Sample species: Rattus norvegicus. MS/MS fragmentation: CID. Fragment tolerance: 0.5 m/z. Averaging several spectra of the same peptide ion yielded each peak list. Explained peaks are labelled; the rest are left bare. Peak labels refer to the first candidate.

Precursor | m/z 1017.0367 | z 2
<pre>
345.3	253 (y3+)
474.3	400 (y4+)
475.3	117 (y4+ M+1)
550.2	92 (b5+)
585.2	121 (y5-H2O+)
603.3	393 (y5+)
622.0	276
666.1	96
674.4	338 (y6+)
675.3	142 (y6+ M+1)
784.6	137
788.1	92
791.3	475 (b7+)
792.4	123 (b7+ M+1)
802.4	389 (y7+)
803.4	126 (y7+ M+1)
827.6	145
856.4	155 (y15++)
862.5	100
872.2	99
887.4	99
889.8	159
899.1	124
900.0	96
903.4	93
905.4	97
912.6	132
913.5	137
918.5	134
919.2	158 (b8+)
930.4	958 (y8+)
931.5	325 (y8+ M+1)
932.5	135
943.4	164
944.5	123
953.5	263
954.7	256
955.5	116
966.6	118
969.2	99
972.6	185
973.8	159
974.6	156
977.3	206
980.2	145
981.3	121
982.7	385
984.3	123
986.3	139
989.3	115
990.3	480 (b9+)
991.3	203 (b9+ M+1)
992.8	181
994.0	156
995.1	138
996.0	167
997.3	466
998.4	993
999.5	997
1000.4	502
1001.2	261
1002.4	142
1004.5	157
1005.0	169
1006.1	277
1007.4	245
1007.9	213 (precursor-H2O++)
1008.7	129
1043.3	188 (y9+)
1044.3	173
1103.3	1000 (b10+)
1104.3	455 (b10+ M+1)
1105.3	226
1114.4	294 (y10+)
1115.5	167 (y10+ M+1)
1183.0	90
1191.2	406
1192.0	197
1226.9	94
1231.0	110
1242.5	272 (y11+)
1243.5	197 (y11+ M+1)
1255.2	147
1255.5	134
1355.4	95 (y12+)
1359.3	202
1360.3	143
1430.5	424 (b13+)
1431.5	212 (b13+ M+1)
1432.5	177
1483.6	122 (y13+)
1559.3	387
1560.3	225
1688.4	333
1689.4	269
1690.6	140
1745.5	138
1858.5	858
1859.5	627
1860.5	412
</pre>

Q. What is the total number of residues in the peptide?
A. Its length is 18 residues.

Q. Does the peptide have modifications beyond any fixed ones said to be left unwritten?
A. Yes. Modification(s): cyclisation to pyroglutamate on Q1.

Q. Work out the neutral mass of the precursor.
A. The expression (m/z − 1.00728) × 2 evaluates to 2032.059 Da.

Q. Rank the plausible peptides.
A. Q(pyro)PIVEQIQAIQQAEEGLR
Certainty: 0.99

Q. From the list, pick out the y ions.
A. y3, y4, y5, y6, y7, y8, y9, y10, y11, y12, y13 and y15.

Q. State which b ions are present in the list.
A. b5, b7, b8, b9, b10 and b13.

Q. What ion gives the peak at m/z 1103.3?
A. You are looking at b10+ at m/z 1103.3, which corresponds to the first 10 residues (QPIVEQIQAI), charge 1+.